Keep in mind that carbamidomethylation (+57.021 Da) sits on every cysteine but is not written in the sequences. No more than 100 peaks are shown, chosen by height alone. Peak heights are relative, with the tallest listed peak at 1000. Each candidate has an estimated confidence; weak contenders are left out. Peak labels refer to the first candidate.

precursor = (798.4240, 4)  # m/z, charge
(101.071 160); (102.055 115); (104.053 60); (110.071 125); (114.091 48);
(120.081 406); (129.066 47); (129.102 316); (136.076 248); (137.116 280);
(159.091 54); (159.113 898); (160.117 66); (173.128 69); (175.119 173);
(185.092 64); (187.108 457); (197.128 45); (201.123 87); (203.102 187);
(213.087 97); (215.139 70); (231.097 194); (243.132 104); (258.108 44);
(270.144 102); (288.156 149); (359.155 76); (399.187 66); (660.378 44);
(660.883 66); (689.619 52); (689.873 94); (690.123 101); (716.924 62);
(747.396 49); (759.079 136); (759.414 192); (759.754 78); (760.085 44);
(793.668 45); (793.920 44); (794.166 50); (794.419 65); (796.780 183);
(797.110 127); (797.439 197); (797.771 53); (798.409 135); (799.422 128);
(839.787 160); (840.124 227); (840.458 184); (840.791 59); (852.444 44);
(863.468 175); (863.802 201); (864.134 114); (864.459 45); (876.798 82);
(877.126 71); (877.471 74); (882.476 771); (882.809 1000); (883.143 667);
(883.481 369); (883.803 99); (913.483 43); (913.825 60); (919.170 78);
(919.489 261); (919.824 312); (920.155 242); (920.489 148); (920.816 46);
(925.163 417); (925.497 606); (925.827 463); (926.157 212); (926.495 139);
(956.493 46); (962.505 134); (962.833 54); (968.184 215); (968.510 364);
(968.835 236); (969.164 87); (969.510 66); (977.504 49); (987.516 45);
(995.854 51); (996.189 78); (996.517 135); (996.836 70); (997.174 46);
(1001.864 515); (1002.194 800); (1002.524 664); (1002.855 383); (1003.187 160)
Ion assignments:
* 175.119 = y_1 +R
* 660.378 = y_12++
* 716.924 = y_13++ +L
* 759.079 = y_20+++
* 796.780 = y_21+++ +L
* 839.787 = y_22+++ +E
* 863.468 = y_23+++ +A
* 882.476 = y_24+++ +G
* 925.163 = y_25+++ +Q
* 968.184 = y_26+++ +E
* 1001.864 = y_27+++ +T
* 187.108 = b_2 +SV
* 288.156 = b_3 +T
* 270.144 = b_3-H2O
* 399.187 = b_4-H2O
* 159.113 = a_2
* 793.668 = precursor-H2O++++
* 793.920 = precursor-NH3++++
* 129.066 = GA internal
* 173.128 = VT-CO internal
* 201.123 = VT internal
* 203.102 = TE-CO internal
* 213.087 = TE-H2O internal
* 215.139 = EL-CO internal
* 231.097 = TE internal
* 243.132 = EL internal
* 258.108 = EQ internal
* 359.155 = TEQ internal
* 101.071 = imm Q
* 102.055 = imm E
* 136.076 = imm Y
* 160.117 = a_2 isotope
* 660.883 = y_12++ isotope
* 759.414 = y_20+++ isotope
* 759.754 = y_20+++ 2nd isotope
* 760.085 = y_20+++ 3rd isotope
* 794.166 = precursor-NH3++++ isotope
* 794.419 = precursor-NH3++++ 2nd isotope
* 797.110 = y_21+++ isotope
* 797.439 = y_21+++ 2nd isotope
* 797.771 = y_21+++ 3rd isotope
* 840.124 = y_22+++ isotope
* 840.458 = y_22+++ 2nd isotope
* 840.791 = y_22+++ 3rd isotope
* 863.802 = y_23+++ isotope
* 864.134 = y_23+++ 2nd isotope
* 882.809 = y_24+++ isotope
* 883.143 = y_24+++ 2nd isotope
* 883.481 = y_24+++ 3rd isotope
* 925.497 = y_25+++ isotope
* 925.827 = y_25+++ 2nd isotope
* 926.157 = y_25+++ 3rd isotope
* 968.510 = y_26+++ isotope
* 1002.194 = y_27+++ isotope
* 1002.524 = y_27+++ 2nd isotope
* 1002.855 = y_27+++ 3rd isotope
Possible identities:
- SVTEQGAELSNEERNLLSVAYKNVVGARR picked at isotope +1, good
PTMs: none
Molecular formula: C134H225N43O47
Share of listed intensity explained: 73%
Protein's organism: Homo sapiens
Order not shown by the fragments: S1-V2, S10-L16, S18-R28

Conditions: Species of origin: Homo sapiens. Conditions of this sample: strain: MCF-7; material: cell lysate; method: SILAC, Q Exactive; silac pair: MCF-7 vs MCF-7 control. Proteolysis was carried out with trypsin. MS/MS fragmentation: HCD.